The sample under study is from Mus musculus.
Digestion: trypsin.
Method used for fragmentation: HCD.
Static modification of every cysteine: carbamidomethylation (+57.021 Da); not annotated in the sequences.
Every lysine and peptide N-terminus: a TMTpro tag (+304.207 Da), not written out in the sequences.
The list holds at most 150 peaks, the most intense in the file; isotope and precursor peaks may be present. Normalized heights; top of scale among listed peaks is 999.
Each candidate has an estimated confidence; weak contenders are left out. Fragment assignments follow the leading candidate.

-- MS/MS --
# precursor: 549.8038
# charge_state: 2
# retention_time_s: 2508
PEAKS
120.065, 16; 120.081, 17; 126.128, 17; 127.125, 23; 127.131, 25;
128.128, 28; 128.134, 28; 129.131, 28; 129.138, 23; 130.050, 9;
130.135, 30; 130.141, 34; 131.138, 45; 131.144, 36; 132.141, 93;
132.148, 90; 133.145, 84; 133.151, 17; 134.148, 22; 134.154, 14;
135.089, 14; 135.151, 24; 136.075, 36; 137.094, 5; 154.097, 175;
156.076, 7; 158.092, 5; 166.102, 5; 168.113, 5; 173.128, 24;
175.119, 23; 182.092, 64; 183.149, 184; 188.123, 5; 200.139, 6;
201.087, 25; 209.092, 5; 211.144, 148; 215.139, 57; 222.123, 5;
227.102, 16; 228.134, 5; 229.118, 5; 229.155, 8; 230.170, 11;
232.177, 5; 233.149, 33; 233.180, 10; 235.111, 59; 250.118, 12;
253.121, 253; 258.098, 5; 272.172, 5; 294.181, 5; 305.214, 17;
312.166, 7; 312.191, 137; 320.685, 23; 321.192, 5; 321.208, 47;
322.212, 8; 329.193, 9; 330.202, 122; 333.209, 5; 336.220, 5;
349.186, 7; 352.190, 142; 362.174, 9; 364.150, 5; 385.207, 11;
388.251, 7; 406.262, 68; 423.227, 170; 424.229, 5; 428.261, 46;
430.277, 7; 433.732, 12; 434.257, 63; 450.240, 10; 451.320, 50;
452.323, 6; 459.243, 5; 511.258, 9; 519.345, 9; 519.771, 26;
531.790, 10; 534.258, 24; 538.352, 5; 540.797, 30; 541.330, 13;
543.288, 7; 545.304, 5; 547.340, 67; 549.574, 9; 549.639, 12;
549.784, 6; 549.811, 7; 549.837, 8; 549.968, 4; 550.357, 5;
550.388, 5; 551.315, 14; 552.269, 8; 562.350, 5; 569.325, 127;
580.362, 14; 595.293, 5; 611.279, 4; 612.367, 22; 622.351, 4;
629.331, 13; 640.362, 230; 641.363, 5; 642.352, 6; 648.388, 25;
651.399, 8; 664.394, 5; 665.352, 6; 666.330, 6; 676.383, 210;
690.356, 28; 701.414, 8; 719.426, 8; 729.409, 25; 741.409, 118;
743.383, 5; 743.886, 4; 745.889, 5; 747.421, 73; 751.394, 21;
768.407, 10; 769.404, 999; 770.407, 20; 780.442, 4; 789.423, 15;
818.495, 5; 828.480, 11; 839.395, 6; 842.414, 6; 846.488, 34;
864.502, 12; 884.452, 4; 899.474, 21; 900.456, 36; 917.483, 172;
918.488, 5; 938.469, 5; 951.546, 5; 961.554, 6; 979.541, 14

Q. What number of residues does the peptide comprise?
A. A total of 7 residues.

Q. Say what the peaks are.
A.
120.065  y1
126.128  reporter
127.125  reporter
127.131  reporter
128.128  reporter
128.134  reporter
129.131  reporter
129.138  reporter
130.135  reporter
130.141  reporter
131.138  reporter
131.144  reporter
132.141  reporter
132.148  reporter
133.145  reporter
133.151  reporter
134.148  reporter
134.154  reporter
135.151  reporter
136.075  imm. Y
183.149  internal-PL-CO
201.087  internal-AE
209.092  internal-EP-H2O
211.144  internal-PL
215.139  y2-H2O
227.102  internal-EP
233.149  y2
305.214  whole tag
312.191  y3-H2O
330.202  y3
364.150  internal-YAE
406.262  b1
459.243  y4
540.797  parent-H2O 2+
541.330  a2
569.325  b2
612.367  a3
622.351  b3-H2O
640.362  b3
641.363  b3 iso1
741.409  a4
751.394  b4-H2O
769.404  b4
770.407  b4 iso1
951.546  a6
979.541  b6

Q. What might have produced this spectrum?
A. TYAEPLT
Confidence: almost certain, 99%